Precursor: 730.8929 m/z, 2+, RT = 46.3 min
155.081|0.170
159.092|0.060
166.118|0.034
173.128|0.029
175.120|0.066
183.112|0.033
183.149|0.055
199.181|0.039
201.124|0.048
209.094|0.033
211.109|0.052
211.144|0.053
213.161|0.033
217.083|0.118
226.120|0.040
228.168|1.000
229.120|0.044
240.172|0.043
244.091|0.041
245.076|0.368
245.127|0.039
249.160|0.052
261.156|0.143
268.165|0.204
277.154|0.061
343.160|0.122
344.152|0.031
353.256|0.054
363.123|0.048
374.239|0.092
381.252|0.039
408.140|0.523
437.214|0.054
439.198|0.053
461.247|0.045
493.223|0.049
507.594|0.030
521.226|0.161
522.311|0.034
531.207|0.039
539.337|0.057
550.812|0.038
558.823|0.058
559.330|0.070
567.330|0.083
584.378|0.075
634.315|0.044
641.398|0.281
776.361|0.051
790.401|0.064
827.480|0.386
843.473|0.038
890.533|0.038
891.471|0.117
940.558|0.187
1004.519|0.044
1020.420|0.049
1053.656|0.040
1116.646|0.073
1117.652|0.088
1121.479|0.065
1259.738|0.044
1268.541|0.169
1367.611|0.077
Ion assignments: 408.140 is b3, 827.480 is y7, 245.076 is b2, 641.398 is y6, 268.165 is int(GPL), 940.558 is y8, 521.226 is b4, 261.156 is y2, 217.083 is a2, 374.239 is y3, 584.378 is y5, 159.092 is W immonium, 634.315 is b5, 1053.656 is y9, 381.252 is int(GPLI)
Likeliest peptide: DEYLIWGPLINK
Assignment confidence: confident, 99%
PTMs: none
Chemical formula: C70H105N15O19
Theoretical neutral mass: 1459.7711 Da
Error: +0.1 ppm
Share of listed intensity explained: 42%
Peptide ends: one end was not made by the enzyme
Order taken from the database: D1-E2, P8-L9, N11-K12

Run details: Species: Equus caballus. Conditions of this sample: material: seminal plasma. Protease: trypsin. Instrument: Q Exactive HF, HCD.